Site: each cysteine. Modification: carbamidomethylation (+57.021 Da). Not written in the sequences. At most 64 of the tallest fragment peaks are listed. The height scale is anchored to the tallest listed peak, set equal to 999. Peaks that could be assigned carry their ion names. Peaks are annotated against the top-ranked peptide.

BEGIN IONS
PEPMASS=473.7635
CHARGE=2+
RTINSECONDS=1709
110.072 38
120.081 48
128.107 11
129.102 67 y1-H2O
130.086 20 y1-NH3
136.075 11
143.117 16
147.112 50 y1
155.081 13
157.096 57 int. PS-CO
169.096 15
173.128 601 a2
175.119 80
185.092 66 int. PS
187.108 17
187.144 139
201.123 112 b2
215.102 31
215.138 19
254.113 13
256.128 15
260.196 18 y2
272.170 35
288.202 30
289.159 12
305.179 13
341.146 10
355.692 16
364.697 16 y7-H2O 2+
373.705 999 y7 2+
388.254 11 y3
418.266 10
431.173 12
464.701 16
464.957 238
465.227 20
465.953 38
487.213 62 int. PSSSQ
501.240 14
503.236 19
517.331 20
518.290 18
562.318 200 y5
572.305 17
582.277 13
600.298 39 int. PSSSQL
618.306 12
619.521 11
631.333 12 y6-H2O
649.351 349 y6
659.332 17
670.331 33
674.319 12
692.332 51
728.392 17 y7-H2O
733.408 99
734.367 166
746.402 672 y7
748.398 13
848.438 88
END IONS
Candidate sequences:
1. SLPSSSQLK 99%
Modified residues: none
Theoretical neutral mass: 945.5131 Da
Precursor error: -0.7 ppm
Share of listed intensity explained: 69%
Protein: Protein ELYS (AHCTF1, Q8WYP5)
Protein positions: 1150-1158
Precursor neutral mass: 945.512 Da
Residues the ladder does not order: S1-L2

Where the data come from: The analysed material came from Homo sapiens. The digesting enzyme was trypsin. Fragmentation method: HCD.